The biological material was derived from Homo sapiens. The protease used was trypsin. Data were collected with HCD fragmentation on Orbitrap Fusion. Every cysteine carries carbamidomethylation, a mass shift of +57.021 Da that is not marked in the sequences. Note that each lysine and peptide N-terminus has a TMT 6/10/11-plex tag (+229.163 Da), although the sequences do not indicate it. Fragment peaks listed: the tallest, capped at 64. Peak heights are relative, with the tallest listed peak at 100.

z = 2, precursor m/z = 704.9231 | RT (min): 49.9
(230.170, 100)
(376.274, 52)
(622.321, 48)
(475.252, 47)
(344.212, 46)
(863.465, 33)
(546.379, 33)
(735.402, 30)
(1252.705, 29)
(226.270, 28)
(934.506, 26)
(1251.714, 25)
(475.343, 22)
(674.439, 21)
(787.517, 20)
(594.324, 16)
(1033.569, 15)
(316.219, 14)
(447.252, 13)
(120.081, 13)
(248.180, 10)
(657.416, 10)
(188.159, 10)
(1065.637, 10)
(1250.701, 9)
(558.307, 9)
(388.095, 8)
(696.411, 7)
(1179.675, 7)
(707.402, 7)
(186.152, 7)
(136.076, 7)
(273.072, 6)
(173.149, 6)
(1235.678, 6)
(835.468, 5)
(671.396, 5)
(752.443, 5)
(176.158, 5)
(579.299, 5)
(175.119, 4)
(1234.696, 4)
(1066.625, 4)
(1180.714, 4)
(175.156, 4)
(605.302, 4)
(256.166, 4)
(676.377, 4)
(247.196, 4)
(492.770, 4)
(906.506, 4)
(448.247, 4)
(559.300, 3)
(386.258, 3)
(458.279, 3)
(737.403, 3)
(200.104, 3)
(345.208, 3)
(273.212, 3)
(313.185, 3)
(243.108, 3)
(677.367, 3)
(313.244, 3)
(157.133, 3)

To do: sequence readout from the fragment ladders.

In neutral form, the 2+ precursor at m/z 704.9231 has a mass of 1407.832 Da.

y series, read from the C-terminus, starting from water plus a proton (19.018):
y1 376.274: +357.256 = K(+229.16)
y2 475.343: +99.069 = V
y3 546.379: +71.036 = A
y4 674.439: +128.060 = Q
y5 787.517: +113.078 = L/I
y7 1065.637: +278.120 = possibly F + M (order not shown)
Delta mass, final y ion to intact peptide (MH+): 343.20 = N with the terminal +229.16

b ions in order from the N-terminus, measured from a proton (1.007):
b1 344.212: +343.205 = N with the terminal +229.16
b2 475.252: +131.040 = M
b3 622.321: +147.069 = F
b4 735.402: +113.081 = L/I
b5 863.465: +128.063 = Q
b6 934.506: +71.041 = A
b7 1033.569: +99.063 = V
MH+ less water exceeds the last b ion by 357.26, corresponding to K(+229.16)

Spectrum assigned to NMFLQAVK (calc. 1407.831 Da). The masses do not tell L from I, so that choice is not read from the ladders.

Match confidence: 99%
Ion assignments: 376.274 [y1] | 475.343 [y2] | 546.379 [y3] | 674.439 [y4] | 787.517 [y5] | 1065.637 [y7] | 344.212 [b1] | 475.252 [b2] | 622.321 [b3] | 735.402 [b4] | 863.465 [b5] | 934.506 [b6] | 1033.569 [b7] | 657.416 [y4-17] | 605.302 [b3-17] | 316.219 [a1] | 447.252 [a2] | 594.324 [a3] | 835.468 [a5] | 906.506 [a6] | 696.411 [prec-17^2] | 200.104 [internal-QA] | 313.185 [internal-LQA] | 120.081 [Imm-F] | 230.170 [whole tag]